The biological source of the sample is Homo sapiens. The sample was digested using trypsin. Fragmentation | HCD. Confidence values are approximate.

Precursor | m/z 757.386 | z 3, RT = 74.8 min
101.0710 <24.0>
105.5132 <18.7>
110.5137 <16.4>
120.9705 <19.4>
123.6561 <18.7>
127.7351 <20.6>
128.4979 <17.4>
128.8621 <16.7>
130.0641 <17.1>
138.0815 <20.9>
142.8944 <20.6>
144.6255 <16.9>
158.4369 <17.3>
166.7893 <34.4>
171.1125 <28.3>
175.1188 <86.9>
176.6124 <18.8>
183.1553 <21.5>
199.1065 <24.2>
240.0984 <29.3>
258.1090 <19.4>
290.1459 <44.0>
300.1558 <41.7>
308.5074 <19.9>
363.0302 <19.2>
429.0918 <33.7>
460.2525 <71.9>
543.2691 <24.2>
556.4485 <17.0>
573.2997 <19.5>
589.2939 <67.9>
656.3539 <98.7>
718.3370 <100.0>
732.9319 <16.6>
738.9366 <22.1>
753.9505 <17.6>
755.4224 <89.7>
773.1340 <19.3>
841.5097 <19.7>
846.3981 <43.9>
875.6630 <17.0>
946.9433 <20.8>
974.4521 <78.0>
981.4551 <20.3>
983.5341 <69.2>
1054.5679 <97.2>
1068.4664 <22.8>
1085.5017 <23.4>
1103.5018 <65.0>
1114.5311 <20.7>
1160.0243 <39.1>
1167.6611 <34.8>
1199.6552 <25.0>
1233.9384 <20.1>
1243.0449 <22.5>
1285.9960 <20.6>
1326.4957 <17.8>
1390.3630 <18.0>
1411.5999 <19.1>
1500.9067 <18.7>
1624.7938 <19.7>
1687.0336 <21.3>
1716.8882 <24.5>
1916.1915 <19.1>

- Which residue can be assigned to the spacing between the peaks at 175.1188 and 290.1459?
  The separation is 115.0271, consistent with asparagine (N) with deamidation at residue mass 115.0269.

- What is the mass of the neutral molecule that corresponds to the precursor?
  By the relation M = (m/z − 1.00728) × 3, M is 2269.136 Da.

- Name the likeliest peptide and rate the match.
  1) RTPMGIVLDALEQQEEGIN(+0.98)R, probability 0.99

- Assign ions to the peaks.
  - y1+, 175.12
- y2+, 290.15
- y4+, 460.25
- y5+, 589.29
- y6+, 718.34
- y7+, 846.40
- y8+, 974.45
- y9+, 1103.50
- b5+, 543.27
- b6+, 656.35
- b7+, 755.42
- b9+, 983.53
- b10+, 1054.57
- b11+, 1167.66
- internal GI, 171.11
- internal TP, 199.11
- internal EQ-H2O, 240.10
- internal EQ, 258.11
- internal LDA, 300.16
- imm(Q), 101.07

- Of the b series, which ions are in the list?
  b5, b6, b7, b9, b10 and b11.